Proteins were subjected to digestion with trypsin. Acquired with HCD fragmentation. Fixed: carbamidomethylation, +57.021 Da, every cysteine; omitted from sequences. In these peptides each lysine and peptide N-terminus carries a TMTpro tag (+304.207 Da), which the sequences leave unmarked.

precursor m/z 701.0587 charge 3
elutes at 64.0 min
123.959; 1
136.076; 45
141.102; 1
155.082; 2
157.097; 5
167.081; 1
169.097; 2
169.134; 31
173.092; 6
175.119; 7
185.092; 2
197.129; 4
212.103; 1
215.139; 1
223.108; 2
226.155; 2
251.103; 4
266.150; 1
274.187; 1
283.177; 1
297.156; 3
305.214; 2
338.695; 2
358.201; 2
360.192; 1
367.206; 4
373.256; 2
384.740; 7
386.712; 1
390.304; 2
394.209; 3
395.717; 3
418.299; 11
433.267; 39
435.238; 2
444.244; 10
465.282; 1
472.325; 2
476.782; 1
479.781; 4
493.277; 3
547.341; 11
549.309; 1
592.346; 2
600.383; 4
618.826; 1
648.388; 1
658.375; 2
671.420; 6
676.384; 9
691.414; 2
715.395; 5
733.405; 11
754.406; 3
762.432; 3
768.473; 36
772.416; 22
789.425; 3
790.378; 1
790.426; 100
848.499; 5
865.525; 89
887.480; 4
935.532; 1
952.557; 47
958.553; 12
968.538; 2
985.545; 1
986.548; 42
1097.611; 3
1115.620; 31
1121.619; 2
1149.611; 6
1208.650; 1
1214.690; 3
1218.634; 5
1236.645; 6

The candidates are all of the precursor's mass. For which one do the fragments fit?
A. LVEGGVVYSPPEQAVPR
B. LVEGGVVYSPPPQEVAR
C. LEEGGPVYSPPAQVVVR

Answer: C

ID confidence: 0.99
Explained peaks: 136.08: imm. Y | 141.10: int(PA-CO) | 155.08: int(GP) | 157.10: int(SP-CO) | 167.08: int(SP-H2O) | 169.10: int(PA) | 169.13: int(PV-CO) | 175.12: y1 | 185.09: int(SP) | 197.13: int(PV) | 212.10: int(GGP) | 223.11: int(YS-CO) | 251.10: int(YS) | 266.15: int(PPA) | 274.19: y2 | 297.16: int(PAQ) | 305.21: tag ion | 360.19: int(PVY) | 373.26: y3 | 384.74: y7²⁺ | 390.30: a1 | 394.21: int(PPAQ) | 418.30: b1 | 433.27: y8²⁺ | 472.33: y4 | 476.78: y9²⁺ | 493.28: int(PPAQV) | 547.34: b2 | 549.31: y10-H2O²⁺ | 592.35: int(PPAQVV) | 600.38: y5 | 648.39: a3 | 658.38: b3-H2O | 671.42: y6 | 676.38: b3 | 715.40: b4-H2O | 733.41: b4 | 762.43: a5 | 768.47: y7 | 772.42: b5-H2O | 790.43: b5 | 848.50: y8-NH3 | 865.53: y8 | 887.48: b6 | 935.53: y9-NH3 | 952.56: y9 | 958.55: a7 | 968.54: b7-H2O | 986.55: b7 | 1097.61: y10-H2O | 1115.62: y10 | 1121.62: a8 | 1149.61: b8 | 1208.65: a9 | 1214.69: y11 | 1218.63: b9-H2O | 1236.65: b9